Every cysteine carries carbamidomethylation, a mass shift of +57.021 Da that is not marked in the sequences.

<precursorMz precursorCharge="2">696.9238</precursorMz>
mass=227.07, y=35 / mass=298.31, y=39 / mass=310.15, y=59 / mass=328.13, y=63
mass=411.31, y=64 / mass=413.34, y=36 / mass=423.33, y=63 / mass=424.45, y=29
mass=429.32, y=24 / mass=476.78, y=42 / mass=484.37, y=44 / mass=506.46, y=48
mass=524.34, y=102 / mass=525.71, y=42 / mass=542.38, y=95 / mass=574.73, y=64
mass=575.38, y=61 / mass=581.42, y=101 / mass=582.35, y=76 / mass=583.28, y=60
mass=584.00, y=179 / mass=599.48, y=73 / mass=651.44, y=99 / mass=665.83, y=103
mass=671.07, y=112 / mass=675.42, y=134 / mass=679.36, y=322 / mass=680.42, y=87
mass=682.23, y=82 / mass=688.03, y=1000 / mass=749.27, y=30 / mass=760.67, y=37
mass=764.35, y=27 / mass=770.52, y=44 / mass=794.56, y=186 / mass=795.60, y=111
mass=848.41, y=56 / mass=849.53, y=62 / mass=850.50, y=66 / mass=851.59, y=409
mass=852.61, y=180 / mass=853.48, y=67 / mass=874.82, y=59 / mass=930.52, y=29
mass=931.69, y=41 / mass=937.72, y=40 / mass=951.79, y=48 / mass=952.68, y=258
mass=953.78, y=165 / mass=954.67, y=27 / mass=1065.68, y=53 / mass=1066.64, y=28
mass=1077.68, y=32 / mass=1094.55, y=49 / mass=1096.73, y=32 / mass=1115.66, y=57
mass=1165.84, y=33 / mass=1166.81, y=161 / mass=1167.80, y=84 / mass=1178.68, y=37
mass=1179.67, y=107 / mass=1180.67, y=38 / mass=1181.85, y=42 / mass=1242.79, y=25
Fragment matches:
298.31  y2 +FK(+4)
411.31  y3 +I
794.56  y7
851.59  y8 +G
952.68  y9 +T
1065.68  y10 +L
1166.81  y11 +T
584.00  y11²⁺
542.38  b5
599.48  b6 +G
1242.79  b12
423.33  b4-H2O
524.34  b5-H2O
581.42  b6-H2O
1077.68  b11-H2O
413.34  a4
688.03  precursor-H2O²⁺
795.60  y7+i
852.61  y8+i
953.78  y9+i
1066.64  y10+i
1167.80  y11+i
Candidate peptides:
* IITLTGPTNAIFK(+4) [secure]
Monoisotopic mass: 1391.8326 Da
Explained intensity: 57%
Cleavages seen: 8 of 12
From protein: Poly(rC)-binding protein 1 (PCBP1, Q15365)
Location: 58-70

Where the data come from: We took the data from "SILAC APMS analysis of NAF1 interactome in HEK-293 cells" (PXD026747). Taxonomy: Homo sapiens. Sample details: strain: Flp-In T-REx 293; material: cells; time: 3 h induction. The digesting enzyme was trypsin. Which instrument? LTQ Orbitrap Elite. Fragment masses are of low resolution, good to about 0.5 m/z.